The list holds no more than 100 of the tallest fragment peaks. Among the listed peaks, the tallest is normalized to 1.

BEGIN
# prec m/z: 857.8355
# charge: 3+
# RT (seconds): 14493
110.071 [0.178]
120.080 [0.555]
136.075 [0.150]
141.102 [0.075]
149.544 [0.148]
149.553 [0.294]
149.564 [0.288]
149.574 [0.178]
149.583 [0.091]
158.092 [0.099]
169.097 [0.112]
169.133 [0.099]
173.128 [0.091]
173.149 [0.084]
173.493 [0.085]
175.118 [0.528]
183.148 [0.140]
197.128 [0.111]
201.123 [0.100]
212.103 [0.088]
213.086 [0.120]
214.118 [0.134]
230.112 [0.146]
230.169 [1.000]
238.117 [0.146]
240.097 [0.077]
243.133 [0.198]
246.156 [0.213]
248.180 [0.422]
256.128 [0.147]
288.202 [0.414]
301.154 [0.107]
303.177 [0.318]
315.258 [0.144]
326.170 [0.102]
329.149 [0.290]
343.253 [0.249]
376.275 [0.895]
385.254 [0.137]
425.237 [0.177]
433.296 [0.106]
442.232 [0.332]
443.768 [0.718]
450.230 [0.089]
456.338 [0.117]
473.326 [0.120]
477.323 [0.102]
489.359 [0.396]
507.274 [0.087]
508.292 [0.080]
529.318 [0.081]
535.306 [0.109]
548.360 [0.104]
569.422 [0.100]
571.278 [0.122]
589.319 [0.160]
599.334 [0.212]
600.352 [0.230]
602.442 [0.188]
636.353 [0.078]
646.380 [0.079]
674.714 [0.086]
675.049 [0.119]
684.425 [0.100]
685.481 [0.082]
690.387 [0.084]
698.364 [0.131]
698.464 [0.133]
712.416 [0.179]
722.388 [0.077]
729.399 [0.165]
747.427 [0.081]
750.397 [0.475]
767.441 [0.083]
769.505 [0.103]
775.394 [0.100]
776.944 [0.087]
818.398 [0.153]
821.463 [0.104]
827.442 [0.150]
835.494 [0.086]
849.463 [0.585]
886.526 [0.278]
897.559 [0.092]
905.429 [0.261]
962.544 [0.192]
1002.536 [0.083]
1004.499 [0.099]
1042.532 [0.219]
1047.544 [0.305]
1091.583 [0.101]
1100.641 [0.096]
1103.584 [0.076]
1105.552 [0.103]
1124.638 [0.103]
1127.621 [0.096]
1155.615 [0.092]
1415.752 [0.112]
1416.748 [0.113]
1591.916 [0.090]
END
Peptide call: [+229.1629]-LLLEAQAATGFLLDPAK[+229.1629]GER
Estimated confidence: probable, 90%
Monoisotopic mass: 2570.4838 Da
Precursor error: +0.4 ppm
Bond coverage: 8 of 19
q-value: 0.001
Order taken from the database: A7-D14, P15-E19
Annotated peaks: 120.080 immonium F; 158.092 y1-17; 175.118 y1; 230.169 cleaved tag; 315.258 a1; 343.253 b1; 443.768 y6^2; 456.338 b2; 569.422 b3; 698.464 b4; 769.505 b5; 886.526 y6; 897.559 b6

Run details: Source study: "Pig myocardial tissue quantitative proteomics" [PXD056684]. The sample material stems from Sus scrofa domesticus. Sample details: strain: Large White; material: myocardial tissue. Proteins were proteolysed with trypsin. The spectra come from Orbitrap Fusion, and fragmentation was by HCD.